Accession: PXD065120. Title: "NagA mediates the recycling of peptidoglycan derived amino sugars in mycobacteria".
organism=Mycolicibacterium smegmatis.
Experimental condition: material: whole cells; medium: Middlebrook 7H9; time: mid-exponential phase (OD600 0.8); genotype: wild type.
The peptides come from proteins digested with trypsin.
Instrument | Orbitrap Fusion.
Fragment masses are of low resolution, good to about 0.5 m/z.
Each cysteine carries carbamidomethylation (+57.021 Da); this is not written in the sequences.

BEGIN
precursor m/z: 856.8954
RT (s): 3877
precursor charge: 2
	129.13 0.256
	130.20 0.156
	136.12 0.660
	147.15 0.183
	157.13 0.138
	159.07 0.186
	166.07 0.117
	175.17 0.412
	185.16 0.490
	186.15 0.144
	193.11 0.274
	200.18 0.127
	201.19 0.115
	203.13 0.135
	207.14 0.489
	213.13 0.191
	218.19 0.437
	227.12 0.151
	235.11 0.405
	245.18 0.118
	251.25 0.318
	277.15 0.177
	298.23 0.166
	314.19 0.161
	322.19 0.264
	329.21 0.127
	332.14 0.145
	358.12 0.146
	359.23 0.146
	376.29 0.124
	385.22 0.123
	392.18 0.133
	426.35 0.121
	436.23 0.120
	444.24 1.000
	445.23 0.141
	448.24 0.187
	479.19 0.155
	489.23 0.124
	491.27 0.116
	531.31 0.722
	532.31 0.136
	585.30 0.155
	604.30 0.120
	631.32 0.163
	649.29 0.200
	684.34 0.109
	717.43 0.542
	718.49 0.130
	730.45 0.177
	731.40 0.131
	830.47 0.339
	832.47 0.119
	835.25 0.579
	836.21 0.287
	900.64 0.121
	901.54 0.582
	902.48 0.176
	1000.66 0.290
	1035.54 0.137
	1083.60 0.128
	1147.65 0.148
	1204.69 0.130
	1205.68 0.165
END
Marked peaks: y1+ = 147.15, y2+ = 218.19, y4+ = 444.24, y5+ = 531.31, y6+ = 717.43, y7+ = 830.47, y8+ = 901.54, y9+ = 1000.66, y10+ = 1147.65, b2+ = 235.11, b3+ = 322.19, y1-H2O+ = 129.13, y2-H2O+ = 200.18, y3-H2O+ = 329.21, a2+ = 207.14, Imm-W = 159.07, y4+ 13C = 445.23, y5+ 13C = 532.31, y6+ 13C = 718.49, y8+ 13C = 902.48
Ranking:
1) YASDEM[+15.9949]VAIWSPEAK (confidence 99%)
Monoisotopic mass: 1711.7763 Da | Precursor mass error: -0.1 ppm | Bond coverage: 11 of 14 | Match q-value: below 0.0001 | Protein match: Adenylosuccinate lyase (purB, A0R4I6) | Protein positions: 13-27 | Order taken from the database: Y1-A2, D4-E5, P12-E13